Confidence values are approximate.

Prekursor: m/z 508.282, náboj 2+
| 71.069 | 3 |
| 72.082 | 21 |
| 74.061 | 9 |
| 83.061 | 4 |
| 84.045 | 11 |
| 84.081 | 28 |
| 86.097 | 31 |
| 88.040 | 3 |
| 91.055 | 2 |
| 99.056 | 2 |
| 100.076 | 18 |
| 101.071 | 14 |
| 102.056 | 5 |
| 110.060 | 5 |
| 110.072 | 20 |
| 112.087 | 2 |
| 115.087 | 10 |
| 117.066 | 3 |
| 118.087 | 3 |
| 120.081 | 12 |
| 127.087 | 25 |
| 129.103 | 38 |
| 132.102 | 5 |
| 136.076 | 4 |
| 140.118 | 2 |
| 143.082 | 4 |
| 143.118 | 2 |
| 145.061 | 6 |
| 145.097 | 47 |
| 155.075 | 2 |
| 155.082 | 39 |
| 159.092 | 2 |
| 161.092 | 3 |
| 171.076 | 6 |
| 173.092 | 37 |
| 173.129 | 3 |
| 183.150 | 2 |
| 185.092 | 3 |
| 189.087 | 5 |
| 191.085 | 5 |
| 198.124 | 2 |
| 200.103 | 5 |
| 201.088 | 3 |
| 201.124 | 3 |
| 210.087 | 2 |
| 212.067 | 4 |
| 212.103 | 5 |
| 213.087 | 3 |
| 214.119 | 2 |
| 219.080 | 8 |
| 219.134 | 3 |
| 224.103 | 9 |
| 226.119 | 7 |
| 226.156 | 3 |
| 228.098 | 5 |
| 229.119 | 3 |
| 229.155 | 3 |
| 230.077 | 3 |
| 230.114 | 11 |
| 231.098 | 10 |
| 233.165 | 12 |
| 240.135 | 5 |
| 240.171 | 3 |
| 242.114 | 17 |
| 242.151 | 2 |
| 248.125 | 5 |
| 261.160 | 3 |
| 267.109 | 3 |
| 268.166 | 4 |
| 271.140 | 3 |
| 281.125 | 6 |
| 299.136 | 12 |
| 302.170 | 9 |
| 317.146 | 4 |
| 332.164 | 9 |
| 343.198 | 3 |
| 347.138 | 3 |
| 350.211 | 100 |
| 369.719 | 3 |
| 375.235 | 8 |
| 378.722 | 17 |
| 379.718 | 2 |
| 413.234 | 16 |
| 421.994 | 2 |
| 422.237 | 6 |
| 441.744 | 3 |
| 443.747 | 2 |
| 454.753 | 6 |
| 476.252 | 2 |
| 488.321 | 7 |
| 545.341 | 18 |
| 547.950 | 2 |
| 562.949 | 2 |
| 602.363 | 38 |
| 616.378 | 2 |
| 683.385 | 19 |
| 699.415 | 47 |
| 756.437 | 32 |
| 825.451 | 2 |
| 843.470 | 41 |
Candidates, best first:
1) ATSGPGGIRTV | firm
Modifications: none; Formula: C42H74N14O15; Monoisotopic mass: 1014.5458 Da; Bond coverage: 9 of 10; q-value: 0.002; From protein: Nuclear pore complex protein Nup133 (NUP133, Q8WUM0); Residues: 767-777; Neutral mass: 1014.549 Da; Residues the ladder does not order: A1-T2
Ions assigned:
imm(V): 72.082
imm(T): 74.061
imm(L/I): 86.097
y1-H2O: 100.076
imm(R-NH3): 112.087
internal-SG-CO: 117.066
y1: 118.087
internal-SG: 145.061
a2: 145.097
b2-H2O: 155.082
internal-TS-CO: 161.092
internal-TS-H2O: 171.076
b2: 173.092
internal-TS: 189.087
y2-H2O: 201.124
internal-GPG: 212.103
y2: 219.134
b3-H2O: 242.114
b4-H2O: 299.136
b4: 317.146
y7²⁺: 350.211
y8-H2O²⁺: 369.719
y3: 375.235
y8²⁺: 378.722
y9-H2O²⁺: 413.234
y9²⁺: 422.237
y4: 488.321
y5: 545.341
y6: 602.363
y7: 699.415
y8: 756.437
y9-H2O: 825.451
y9: 843.470

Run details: This one is from Homo sapiens. Experimental condition: strain: HAP1; material: cultured cells; extract: HLA class I immunopeptides (W6/32 immunoprecipitation). Digestion enzyme: none used. Data were collected with HCD fragmentation on Q Exactive HF.